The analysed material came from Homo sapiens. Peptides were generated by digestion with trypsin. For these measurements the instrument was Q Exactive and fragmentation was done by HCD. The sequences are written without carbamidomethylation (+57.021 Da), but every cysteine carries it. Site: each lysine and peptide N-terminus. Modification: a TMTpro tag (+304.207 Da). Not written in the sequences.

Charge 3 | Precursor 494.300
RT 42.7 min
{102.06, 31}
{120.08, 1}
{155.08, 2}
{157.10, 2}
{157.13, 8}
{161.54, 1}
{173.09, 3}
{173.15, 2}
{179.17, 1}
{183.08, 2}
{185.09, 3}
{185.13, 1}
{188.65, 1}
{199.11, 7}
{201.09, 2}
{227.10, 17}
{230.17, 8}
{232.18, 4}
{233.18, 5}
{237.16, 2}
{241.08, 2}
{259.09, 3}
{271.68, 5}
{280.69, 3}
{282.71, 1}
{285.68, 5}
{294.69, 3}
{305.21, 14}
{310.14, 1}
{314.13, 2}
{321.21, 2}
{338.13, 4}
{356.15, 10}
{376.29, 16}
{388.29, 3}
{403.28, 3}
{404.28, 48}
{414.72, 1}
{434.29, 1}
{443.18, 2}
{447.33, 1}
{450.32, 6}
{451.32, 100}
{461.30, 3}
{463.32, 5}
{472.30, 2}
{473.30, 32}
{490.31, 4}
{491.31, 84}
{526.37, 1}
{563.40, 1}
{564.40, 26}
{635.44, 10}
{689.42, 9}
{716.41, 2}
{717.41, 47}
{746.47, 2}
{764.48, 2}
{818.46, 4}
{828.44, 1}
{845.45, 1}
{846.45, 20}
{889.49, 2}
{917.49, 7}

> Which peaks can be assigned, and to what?
102.06 is imm E, 157.10 is int. SP-CO, 157.13 is int. AI-CO, 173.09 is int. EA-CO, 183.08 is int. EA-H2O, 185.09 is int. SP, 185.13 is int. AI, 199.11 is int. PE-CO, 201.09 is int. EA, 227.10 is int. PE, 241.08 is int. EE-H2O, 259.09 is int. EE, 282.71 is y2++, 305.21 is cleaved tag, 314.13 is int. SPE, 338.13 is int. PEE-H2O, 356.15 is int. PEE, 376.29 is a1, 404.28 is b1, 434.29 is y1-NH3, 443.18 is int. SPEE, 451.32 is y1, 463.32 is a2, 473.30 is b2-H2O, 491.31 is b2, 564.40 is y2, 635.44 is y3, 689.42 is a4, 717.41 is b4, 746.47 is y4-H2O, 764.48 is y4, 818.46 is a5, 828.44 is b5-H2O, 846.45 is b5, 889.49 is a6, 917.49 is b6

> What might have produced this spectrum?
VSPEEAIK (confident, 99%)

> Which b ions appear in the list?
b1, b2, b4, b5 and b6.